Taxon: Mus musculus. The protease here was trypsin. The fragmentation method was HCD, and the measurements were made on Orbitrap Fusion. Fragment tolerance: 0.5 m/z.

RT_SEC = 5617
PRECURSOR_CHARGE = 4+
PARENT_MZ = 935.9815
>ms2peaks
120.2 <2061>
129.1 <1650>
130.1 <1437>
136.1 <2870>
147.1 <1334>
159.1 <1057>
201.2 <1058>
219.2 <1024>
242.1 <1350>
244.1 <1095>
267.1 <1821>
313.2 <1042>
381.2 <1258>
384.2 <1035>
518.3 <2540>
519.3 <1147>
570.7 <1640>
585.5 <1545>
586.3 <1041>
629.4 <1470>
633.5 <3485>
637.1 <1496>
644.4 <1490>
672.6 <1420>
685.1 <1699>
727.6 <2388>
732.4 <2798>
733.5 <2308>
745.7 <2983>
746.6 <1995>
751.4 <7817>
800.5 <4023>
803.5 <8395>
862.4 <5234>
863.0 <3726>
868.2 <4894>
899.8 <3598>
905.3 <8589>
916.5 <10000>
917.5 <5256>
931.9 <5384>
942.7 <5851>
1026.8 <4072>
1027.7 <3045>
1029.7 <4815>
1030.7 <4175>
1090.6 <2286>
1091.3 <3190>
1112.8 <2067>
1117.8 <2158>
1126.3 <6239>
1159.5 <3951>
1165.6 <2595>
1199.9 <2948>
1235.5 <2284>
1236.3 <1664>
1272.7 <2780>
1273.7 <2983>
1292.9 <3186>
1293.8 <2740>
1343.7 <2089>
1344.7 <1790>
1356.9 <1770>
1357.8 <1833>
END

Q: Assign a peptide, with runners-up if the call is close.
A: HEDFDKAINVQEEKIAALQAFADQLIAVDHYAK, near certain

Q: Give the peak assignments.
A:
- 147.1: y1
- 381.2: y3
- 518.3: y4
- 633.5: y5
- 732.4: y6
- 803.5: y7
- 916.5: y8
- 1029.7: y9
- 1272.7: y11
- 637.1: y11++
- 1343.7: y12
- 672.6: y12++
- 267.1: b2
- 644.4: b5
- 585.5: b10++
- 1026.8: b18++
- 685.1: b18+++
- 1090.6: b19++
- 727.6: b19+++
- 1126.3: b20++
- 751.4: b20+++
- 1199.9: b21++
- 800.5: b21+++
- 1235.5: b22++
- 1292.9: b23++
- 862.4: b23+++
- 1356.9: b24++
- 905.3: b24+++
- 942.7: b25+++
- 129.1: y1-H2O
- 201.2: y2-NH3
- 931.9: precursor-H2O++++
- 120.2: Imm-F
- 136.1: Imm-Y
- 519.3: y4 iso1
- 917.5: y8 iso1
- 1344.7: y12 iso1